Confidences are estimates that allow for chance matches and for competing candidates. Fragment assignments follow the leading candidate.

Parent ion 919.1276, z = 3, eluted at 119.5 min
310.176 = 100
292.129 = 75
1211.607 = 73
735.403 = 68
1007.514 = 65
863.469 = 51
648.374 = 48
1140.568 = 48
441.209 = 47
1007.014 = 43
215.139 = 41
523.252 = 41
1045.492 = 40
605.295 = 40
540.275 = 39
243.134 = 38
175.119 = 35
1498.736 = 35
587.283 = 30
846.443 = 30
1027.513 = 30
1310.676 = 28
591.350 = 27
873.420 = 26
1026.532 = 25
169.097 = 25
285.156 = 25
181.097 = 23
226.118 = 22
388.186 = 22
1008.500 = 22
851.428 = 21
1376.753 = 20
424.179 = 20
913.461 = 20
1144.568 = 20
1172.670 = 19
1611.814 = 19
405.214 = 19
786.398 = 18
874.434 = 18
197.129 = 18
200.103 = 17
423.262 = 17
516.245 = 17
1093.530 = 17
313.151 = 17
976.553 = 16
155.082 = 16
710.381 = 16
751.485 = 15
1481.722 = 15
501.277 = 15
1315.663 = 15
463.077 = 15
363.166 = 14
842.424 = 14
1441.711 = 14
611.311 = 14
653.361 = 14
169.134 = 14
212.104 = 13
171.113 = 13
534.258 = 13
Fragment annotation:
* 310.176 = y2 +YK
* 423.262 = y3 +I
* 591.350 = y5 +PA
* 648.374 = y6 +G
* 735.403 = y7 +S
* 863.469 = y8 +Q
* 1026.532 = y9 +Y
* 1140.568 = y10 +N
* 1211.607 = y11 +A
* 1310.676 = y12 +V
* 1441.711 = y13 +M
* 1498.736 = y14 +G
* 1611.814 = y15 +L
* 1027.513 = y20^2+
* 243.134 = b2 +EL
* 534.258 = b4 +YQ
* 605.295 = b5 +A
* 1045.492 = b10
* 1144.568 = b11 +V
* 846.443 = y8-17
* 1008.500 = y9-18
* 1481.722 = y14-17
* 388.186 = b3-18
* 516.245 = b4-18
* 587.283 = b5-18
* 215.139 = a2
* 913.461 = precursor-17^3+
* 155.082 = internal GP
* 169.097 = internal AP
* 171.113 = internal AV
* 200.103 = internal QA
* 226.118 = internal GPA
* 285.156 = internal NAV
* 292.129 = internal YQ
* 313.151 = internal SGPA
* 363.166 = internal YQA
* 405.214 = internal LYQ
* 441.209 = internal PASNA
* 540.275 = internal PASNAV
Possible identities:
- ELYQAPASNAVLGMVANYQSGPAIYK [firm]
Modified residues: none; Theoretical neutral mass: 2754.3687 Da; Error: -2.8 ppm; Share of listed intensity explained: 70%; Cleavages seen: 18 of 25; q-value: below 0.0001; From protein: Branched-chain amino acid ABC transporter, periplasmic branched-chain amino acid-binding protein (SPOA0300, Q5LKS9); Measured neutral mass: 2754.361 Da; Order not shown by the fragments: E1-L2, Y3-Q4, A7-A10, P22-A23, Y25-K26

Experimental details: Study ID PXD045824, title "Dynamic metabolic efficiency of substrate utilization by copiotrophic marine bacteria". Species listed for the study: Alteromonas macleodii and Ruegeria pomeroyi DSS-3. Experimental condition: strain: DSS-3; material: cells; medium: glucose + acetate. Peptides were generated by digestion with trypsin. Acquired on Orbitrap Fusion.